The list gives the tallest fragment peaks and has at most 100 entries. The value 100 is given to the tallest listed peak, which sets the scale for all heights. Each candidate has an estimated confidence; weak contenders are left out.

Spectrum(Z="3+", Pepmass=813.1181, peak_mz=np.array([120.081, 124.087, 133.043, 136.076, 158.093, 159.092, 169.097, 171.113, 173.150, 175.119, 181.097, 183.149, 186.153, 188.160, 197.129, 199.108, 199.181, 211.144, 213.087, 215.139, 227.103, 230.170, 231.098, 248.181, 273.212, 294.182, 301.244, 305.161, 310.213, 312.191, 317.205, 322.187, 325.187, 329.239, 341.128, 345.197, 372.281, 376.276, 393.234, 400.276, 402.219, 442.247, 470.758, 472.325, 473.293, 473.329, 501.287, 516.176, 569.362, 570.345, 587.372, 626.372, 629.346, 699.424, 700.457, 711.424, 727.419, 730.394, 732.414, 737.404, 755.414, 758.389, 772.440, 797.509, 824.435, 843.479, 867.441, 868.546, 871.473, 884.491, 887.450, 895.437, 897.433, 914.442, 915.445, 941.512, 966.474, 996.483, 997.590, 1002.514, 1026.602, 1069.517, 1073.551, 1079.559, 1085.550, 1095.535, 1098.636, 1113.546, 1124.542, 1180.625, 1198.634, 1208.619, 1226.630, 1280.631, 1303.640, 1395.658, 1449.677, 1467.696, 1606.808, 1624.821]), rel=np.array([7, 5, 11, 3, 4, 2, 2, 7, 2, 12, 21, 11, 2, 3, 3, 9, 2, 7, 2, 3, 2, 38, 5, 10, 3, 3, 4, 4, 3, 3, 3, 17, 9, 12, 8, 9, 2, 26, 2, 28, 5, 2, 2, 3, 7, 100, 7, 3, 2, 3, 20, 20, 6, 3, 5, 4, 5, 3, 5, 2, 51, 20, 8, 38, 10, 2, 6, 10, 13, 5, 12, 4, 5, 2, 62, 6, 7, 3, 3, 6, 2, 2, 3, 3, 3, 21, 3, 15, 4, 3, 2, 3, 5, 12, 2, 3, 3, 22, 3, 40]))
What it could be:
1. (tmt)-VAPEEC(cam)PTLLTEAPLNPK(tmt) (firm)
Modified residues: a TMT 6/10/11-plex tag on the N-terminus, carbamidomethylation on C6 and a TMT 6/10/11-plex tag on K18
Precursor mass error: -0.6 ppm
Share of listed intensity explained: 64%
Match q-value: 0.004
Precursor neutral mass: 2436.332 Da
Order not fixed by the main ion series: P3-E4, P7-T8
Fragment annotation: 376.276 [y1] | 473.329 [y2] | 587.372 [y3] | 700.457 [y4] | 797.509 [y5] | 868.546 [y6] | 997.590 [y7] | 1098.636 [y8] | 329.239 [b1] | 400.276 [b2] | 626.372 [b4] | 755.414 [b5] | 915.445 [b6] | 1113.546 [b8] | 1226.630 [b9] | 569.362 [y3-H2O] | 570.345 [y3-NH3] | 737.404 [b5-H2O] | 897.433 [b6-H2O] | 1095.535 [b8-H2O] | 1208.619 [b9-H2O] | 301.244 [a1] | 372.281 [a2] | 727.419 [a5] | 887.450 [a6] | 1085.550 [a8] | 1198.634 [a9] | 169.097 [int(AP)] | 171.113 [int(PT-CO)] | 181.097 [int(PT-H2O)] | 183.149 [int(PL-CO)] | 197.129 [int(TL-H2O)] | 199.108 [int(PT)] | 211.144 [int(PL)] | 213.087 [int(TE-H2O)] | 215.139 [int(TL)] | 227.103 [int(PE)] | 231.098 [int(TE)] | 294.182 [int(PTL-H2O)] | 312.191 [int(PTL)] | 325.187 [int(PLN)] | 516.176 [int(PEEC(cam))] | 133.043 [imm(C(cam))] | 230.170 [cleaved tag]

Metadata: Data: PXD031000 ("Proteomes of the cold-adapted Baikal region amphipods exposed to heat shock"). Recorded for this sample: organism: Gammarus lacustris; material: whole body; mixed conditions: heat shock (24.6 °C, 24 h), control 6 °C before and after exposition, pooled reference. Cleaved with trypsin. The peptides were measured on Q Exactive. Charge deconvolution was applied to those fragments whose charge was readable.